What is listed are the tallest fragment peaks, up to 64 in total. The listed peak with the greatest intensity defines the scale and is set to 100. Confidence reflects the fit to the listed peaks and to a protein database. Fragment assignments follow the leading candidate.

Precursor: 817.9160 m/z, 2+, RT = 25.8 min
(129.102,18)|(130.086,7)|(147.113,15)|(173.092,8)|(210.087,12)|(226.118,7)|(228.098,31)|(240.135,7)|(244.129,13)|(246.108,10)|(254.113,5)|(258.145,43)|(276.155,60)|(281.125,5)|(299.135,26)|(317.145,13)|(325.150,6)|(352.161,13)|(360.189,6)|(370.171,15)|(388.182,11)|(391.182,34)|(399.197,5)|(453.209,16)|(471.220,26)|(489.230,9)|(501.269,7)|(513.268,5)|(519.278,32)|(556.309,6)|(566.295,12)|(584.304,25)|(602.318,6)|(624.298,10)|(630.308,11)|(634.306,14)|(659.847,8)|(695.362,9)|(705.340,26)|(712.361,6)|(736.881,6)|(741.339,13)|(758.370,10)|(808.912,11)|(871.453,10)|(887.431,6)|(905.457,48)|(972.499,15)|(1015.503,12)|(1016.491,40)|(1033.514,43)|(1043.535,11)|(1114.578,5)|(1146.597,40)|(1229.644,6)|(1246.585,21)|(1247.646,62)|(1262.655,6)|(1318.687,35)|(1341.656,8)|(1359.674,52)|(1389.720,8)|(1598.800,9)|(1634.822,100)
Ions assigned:
147.113 → y1
276.155 → y2
391.182 → y3
519.278 → y4
634.306 → y5
705.340 → y6
905.457 → y8
1033.514 → y9
1146.597 → y10
1247.646 → y11
1318.687 → y12
659.847 → y12^2
1389.720 → y13
695.362 → y13^2
246.108 → b3
317.145 → b4
388.182 → b5
489.230 → b6
602.318 → b7
1359.674 → b14
129.102 → y1-18
130.086 → y1-17
258.145 → y2-18
501.269 → y4-18
1015.503 → y9-18
1016.491 → y9-17
1229.644 → y11-18
736.881 → y14-18^2
228.098 → b3-18
299.135 → b4-18
370.171 → b5-18
471.220 → b6-18
584.304 → b7-18
712.361 → b8-18
1341.656 → b14-18
360.189 → a5
808.912 → precursor-18^2
1634.822 → precursor
173.092 → internal TA
244.129 → internal DK
Putative peptide: GSTAATIQSIADKN[Deamidated]EK, 0.99
Error: +0.9 ppm
Intensity explained: 81%
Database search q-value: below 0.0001
Organism: Sordaria macrospora
Order not shown by the fragments: G1-T3, S9-I10

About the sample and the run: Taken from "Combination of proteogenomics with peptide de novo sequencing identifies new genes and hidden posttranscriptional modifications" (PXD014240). Taxon: Sordaria macrospora. Digestion enzyme: trypsin.